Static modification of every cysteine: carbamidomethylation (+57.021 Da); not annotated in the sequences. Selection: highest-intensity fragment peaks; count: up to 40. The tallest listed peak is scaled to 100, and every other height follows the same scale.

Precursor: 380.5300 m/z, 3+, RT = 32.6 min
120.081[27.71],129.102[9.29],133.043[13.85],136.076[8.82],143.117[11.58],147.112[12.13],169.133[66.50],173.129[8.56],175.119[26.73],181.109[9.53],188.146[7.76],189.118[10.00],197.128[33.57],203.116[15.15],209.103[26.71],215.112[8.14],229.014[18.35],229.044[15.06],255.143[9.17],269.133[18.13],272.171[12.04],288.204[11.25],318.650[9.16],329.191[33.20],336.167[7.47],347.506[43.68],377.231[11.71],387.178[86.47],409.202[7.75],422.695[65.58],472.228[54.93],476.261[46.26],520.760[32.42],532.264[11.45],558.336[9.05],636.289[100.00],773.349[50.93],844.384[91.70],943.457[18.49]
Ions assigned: 120.081: F immonium | 133.043: C(cam) immonium | 169.133: a2 | 175.119: y1 | 181.109: internal AH-CO | 197.128: b2 | 209.103: internal AH | 255.143: y2-NH3 | 272.171: y2 | 318.650: y5 2+ | 329.191: y3 | 347.506: y9 3+ | 387.178: y6 2+ | 422.695: y7 2+ | 472.228: y8 2+ | 476.261: y4 | 520.760: y9 2+ | 636.289: y5 | 773.349: y6 | 844.384: y7 | 943.457: y8
Plausible peptides:
1) VPVAHCFGPR | confident
Elemental formula: C51H78N16O12S | Monoisotopic mass: 1138.5706 Da | Bond coverage: 9 of 9 | Protein: Diacylglycerol kinase theta (DGKQ, P52824) | Residues: 118-127 | Organism: Homo sapiens | Measured neutral mass: 1138.568 Da | Stretches of unproven order: none

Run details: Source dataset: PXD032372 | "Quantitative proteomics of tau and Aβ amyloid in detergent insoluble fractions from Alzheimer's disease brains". Organism of origin: Homo sapiens. Conditions of this sample: material: frontal cortex; clinical group: Alzheimer's disease. Digest: trypsin. Instrument used: Orbitrap Eclipse. Fragmentation used: HCD.